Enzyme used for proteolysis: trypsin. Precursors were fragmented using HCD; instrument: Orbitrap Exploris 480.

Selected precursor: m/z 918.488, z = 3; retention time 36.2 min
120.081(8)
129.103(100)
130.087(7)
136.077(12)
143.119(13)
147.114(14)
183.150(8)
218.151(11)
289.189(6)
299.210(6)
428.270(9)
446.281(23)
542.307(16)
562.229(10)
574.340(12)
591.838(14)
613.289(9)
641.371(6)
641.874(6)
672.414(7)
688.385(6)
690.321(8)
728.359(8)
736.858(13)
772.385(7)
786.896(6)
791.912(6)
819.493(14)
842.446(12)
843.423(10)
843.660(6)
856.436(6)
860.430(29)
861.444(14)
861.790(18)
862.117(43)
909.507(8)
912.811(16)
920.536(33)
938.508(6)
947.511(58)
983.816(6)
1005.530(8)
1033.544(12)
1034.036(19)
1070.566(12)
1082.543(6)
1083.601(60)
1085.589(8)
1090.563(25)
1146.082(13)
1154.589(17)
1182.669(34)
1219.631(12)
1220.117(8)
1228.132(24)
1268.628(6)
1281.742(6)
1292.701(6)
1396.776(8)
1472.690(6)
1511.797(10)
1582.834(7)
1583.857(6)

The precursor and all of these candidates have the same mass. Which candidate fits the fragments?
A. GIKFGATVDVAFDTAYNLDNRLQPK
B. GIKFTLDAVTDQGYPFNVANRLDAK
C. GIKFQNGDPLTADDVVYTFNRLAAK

Candidate C.

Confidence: almost certain
Peak annotations: 129.103 = y1-H2O, 1083.601 = y9, 947.511 = y17(2+), 1182.669 = y10, 920.536 = y8, 860.430 = b8, 1090.563 = y20(2+), 1228.132 = y22(2+), 446.281 = b4, 1034.036 = y19(2+) 13C, 1154.589 = y21(2+), 542.307 = y9(2+), 912.811 = prec-NH3(3+), 147.114 = y1, 819.493 = y7, 591.838 = y10(2+), 736.858 = b14(2+), 1146.082 = y21-NH3(2+), 143.119 = a2, 1219.631 = y22-NH3(2+), 574.340 = b5, 842.446 = y15(2+), 1070.566 = b10, 136.077 = immonium Y, 1033.544 = y19(2+), 218.151 = y2, 1511.797 = y13, 428.270 = b4-H2O, 613.289 = internal-PLTADD, 1396.776 = y12, 120.081 = immonium F, 728.359 = b14-NH3(2+), 672.414 = y6, 1582.834 = y14, 130.087 = y1-NH3, 938.508 = y17-H2O(2+), 1281.742 = y11, 289.189 = y3, 688.385 = b6, 791.912 = y14(2+), 641.874 = y11(2+) 13C, 641.371 = y11(2+), 1472.690 = b14, 299.210 = b3